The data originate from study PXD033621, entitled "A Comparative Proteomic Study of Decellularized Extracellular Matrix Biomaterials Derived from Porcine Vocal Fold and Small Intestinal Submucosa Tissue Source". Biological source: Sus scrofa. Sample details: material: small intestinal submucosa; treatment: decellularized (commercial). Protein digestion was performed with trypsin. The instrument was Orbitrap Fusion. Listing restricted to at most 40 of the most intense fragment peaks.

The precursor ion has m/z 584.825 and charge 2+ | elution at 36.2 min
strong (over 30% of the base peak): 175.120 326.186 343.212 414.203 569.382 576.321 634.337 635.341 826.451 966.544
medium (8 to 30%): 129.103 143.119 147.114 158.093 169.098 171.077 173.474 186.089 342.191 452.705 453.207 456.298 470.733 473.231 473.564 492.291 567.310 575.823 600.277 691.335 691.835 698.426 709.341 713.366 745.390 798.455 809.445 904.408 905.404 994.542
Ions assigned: 175.120 (y1); 343.212 (y3); 456.298 (y4); 569.382 (y5); 698.426 (y6); 492.291 (y8 2+); 186.089 (b2); 342.191 (b3); 600.277 (b5); 713.366 (b6); 826.451 (b7); 994.542 (b9); 326.186 (y3-NH3); 966.544 (y8-NH3); 158.093 (a2); 798.455 (a7); 575.823 (precursor-H2O 2+); 576.321 (precursor-NH3 2+); 169.098 (PA internal)
Sequences that fit:
- ANREELLPAR | near certain
PTMs: none
Elemental formula: C49H85N17O16
Calculated mass: 1167.6360 Da
Observed mass: 1167.635 Da